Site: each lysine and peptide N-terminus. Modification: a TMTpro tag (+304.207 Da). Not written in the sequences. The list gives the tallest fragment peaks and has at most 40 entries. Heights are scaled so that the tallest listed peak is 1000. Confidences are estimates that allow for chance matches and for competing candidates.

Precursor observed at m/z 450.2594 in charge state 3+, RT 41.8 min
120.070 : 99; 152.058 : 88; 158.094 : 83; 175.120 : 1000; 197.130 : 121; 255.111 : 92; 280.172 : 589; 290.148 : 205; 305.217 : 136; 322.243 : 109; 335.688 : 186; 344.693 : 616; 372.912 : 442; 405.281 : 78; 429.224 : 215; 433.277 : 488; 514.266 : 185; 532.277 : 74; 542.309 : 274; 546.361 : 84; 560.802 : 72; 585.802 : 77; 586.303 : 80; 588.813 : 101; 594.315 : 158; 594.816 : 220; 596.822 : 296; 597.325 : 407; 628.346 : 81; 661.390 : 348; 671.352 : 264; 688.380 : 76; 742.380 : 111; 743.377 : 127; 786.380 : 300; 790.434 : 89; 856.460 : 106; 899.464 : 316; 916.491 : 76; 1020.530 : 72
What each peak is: 175.120 y1, 290.148 y2, 280.172 y4^2+, 688.380 y5, 344.693 y5^2+, 916.491 y7, 433.277 b1, 546.361 b2, 661.390 b3, 790.434 b4, 158.094 y1-NH3, 429.224 y3-NH3, 542.309 y4-NH3, 671.352 y5-NH3, 335.688 y5-H2O^2+, 786.380 y6-NH3, 899.464 y7-NH3, 405.281 a1, 514.266 int(DELR), 305.217 whole tag
Peptide: QLDELRDR
Confidence: secure, 99%
Lower-ranked matches: n/a
Chemical formula: C50[13C]7H98N16[15N]2O19
Precursor mass error: +9.8 ppm
Matched intensity: 66%
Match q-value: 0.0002
From protein: DNA repair protein RAD50 (Rad50, P70388)
Neutral mass: 1347.756 Da

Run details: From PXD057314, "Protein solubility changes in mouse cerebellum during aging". The biological source of the sample is Mus musculus. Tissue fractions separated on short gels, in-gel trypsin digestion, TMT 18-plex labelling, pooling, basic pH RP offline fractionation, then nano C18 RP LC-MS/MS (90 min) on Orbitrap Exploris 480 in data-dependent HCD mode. Experimental condition: run type: fraction series; material: cerebellum; fraction: 42. Proteins were proteolysed with trypsin. Spectra were acquired by HCD fragmentation; the instrument was Orbitrap Exploris 480.